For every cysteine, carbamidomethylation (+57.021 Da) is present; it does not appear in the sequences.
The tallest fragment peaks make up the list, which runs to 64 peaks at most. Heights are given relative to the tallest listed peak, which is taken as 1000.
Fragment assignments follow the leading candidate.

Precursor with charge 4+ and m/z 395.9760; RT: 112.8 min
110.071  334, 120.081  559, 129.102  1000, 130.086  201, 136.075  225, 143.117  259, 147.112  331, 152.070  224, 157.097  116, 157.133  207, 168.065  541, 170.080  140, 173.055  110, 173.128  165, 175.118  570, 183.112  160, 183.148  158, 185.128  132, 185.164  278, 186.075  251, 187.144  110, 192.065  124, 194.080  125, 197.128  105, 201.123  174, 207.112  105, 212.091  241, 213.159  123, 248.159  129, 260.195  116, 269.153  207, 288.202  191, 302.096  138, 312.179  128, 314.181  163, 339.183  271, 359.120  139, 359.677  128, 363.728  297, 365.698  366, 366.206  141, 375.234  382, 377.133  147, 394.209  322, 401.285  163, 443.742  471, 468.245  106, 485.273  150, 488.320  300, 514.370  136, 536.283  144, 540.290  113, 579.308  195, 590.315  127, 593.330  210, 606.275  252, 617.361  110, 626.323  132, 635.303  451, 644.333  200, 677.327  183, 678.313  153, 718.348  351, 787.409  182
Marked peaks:
129.102,y1-H2O
443.742,y8++
365.698,y6++
110.071,immonium H
147.112,y1
394.209,y7++
593.330,y5
130.086,y1-NH3
787.409,y7
485.273,b4
366.206,y10+++
248.159,y2
468.245,b4-NH3
Shortlist: {"LKDQPLVGHMTLTK": "99%"}
PTMs: none; Molecular formula: C70H121N19O20S; Backbone bonds with an ion: 7 of 13; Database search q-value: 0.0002

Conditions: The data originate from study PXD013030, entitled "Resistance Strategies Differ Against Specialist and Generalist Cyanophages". Proteins were cut into peptides with trypsin. These are HCD spectra acquired on Q Exactive.